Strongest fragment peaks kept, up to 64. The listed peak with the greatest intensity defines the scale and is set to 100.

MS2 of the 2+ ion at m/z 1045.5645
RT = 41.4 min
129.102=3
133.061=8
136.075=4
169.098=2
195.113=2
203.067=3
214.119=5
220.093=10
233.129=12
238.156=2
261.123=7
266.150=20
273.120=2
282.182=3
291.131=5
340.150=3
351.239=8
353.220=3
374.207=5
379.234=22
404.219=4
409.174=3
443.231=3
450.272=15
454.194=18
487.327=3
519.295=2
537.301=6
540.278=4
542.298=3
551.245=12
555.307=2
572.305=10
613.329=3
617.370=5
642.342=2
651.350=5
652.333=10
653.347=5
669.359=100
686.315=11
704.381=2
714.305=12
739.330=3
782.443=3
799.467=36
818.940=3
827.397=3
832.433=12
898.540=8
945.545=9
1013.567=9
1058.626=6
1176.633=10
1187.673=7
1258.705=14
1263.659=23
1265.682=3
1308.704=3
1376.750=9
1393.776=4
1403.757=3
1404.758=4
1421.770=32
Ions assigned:
m/z 133.06: y_1 +N
m/z 220.09: y_2 +S
m/z 291.13: y_3 +A
m/z 404.22: y_4 +I
m/z 572.31: y_6 +PA
m/z 669.36: y_7 +P
m/z 617.37: b_5
m/z 945.55: b_8 +SQI
m/z 1058.63: b_9 +L
m/z 1187.67: b_10 +E
m/z 1258.71: b_11 +A
m/z 1421.77: b_12 +Y
m/z 203.07: y_2-NH3
m/z 273.12: y_3-H2O
m/z 651.35: y_7-H2O
m/z 652.33: y_7-NH3
m/z 353.22: b_3-H2O
m/z 1403.76: b_12-H2O
m/z 1404.76: b_12-NH3
m/z 1393.78: a_12
m/z 169.10: internal PA
m/z 195.11: internal PP
m/z 233.13: internal YP-CO
m/z 261.12: internal YP
m/z 266.15: internal PPA
m/z 282.18: internal PAI
m/z 379.23: internal PPAI
m/z 450.27: internal PPAIA
m/z 537.30: internal PPAIAS
m/z 136.08: imm Y
Proposed sequence: IKEFVSQILEAYPPAIASN
Estimated confidence: 99%
Modifications: none
Precursor mass error: +2.3 ppm
Bond coverage: 11 of 18
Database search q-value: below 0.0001
Species: Cellulophaga lytica
Stretches of unproven order: I1-V5, S6-I8, P14-A15

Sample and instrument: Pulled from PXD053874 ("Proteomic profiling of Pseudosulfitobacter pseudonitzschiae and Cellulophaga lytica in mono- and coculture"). Species listed for the study: Cellulophaga lytica and Pseudosulfitobacter pseudonitzschiae. Conditions of this sample: material: cells from agar colonies; medium: RMAR agar (1.2% agar). The proteins were cleaved with trypsin. Spectra were recorded on Orbitrap Exploris 480 using HCD fragmentation.